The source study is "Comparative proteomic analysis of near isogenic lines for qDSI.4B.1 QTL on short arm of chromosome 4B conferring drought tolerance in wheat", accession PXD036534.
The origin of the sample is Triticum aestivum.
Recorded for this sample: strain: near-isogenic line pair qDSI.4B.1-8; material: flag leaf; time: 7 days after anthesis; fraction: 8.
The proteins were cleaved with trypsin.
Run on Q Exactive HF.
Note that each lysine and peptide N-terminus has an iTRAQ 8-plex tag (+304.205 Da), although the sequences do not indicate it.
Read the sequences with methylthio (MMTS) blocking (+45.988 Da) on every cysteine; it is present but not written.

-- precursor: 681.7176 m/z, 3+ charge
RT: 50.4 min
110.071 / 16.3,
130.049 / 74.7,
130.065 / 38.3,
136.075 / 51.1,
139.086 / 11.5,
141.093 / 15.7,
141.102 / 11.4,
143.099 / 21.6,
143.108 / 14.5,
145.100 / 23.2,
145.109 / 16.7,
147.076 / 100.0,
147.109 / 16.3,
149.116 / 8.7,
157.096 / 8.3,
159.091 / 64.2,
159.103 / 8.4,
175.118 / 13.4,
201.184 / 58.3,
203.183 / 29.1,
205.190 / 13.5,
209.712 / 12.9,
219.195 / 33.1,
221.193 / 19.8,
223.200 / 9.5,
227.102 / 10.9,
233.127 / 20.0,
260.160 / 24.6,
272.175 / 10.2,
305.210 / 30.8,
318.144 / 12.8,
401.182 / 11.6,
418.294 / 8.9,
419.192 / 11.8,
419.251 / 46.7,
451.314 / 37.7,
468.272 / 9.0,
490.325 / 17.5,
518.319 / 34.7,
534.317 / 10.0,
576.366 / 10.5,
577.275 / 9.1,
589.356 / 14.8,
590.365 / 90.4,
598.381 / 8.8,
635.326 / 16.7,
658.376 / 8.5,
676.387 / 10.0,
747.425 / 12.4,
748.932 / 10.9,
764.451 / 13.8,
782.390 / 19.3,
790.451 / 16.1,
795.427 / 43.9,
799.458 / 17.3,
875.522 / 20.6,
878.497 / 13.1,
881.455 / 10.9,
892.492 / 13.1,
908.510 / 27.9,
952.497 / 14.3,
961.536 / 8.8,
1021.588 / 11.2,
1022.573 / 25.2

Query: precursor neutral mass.
By the relation M = (m/z − 1.00728) × 3, M is 2042.131 Da.

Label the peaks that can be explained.
147.076 = y1+; 260.160 = y2+; 419.251 = b1+; 518.319 = b2+; 589.356 = b3+; 676.387 = b4+; 747.425 = b5+; 590.365 = b6++; 748.932 = b9++; 799.458 = b10++; 892.492 = b11++; 130.049 = y1-NH3+; 658.376 = b4-H2O+; 790.451 = b10-H2O++; 490.325 = a2+; 318.144 = internal PYG; 419.192 = internal PYGT; 764.451 = internal AKPY; 136.075 = imm. Y; 159.091 = imm. W; 305.210 = whole tag

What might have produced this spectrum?
NVASAKPYGTWLQ
Posterior probability: 99%

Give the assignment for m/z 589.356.
m/z 589.356 = b3+; the first 3 residues (NVA), charge 1+.

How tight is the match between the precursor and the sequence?
theoretical_mz=681.7210; error=-4.9 ppm.

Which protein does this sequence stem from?
glutamate synthase (ferredoxin) (FdGOGAT-B, A0A866W0J1), residues 501 to 513; it is shared, with other genes numbering 7.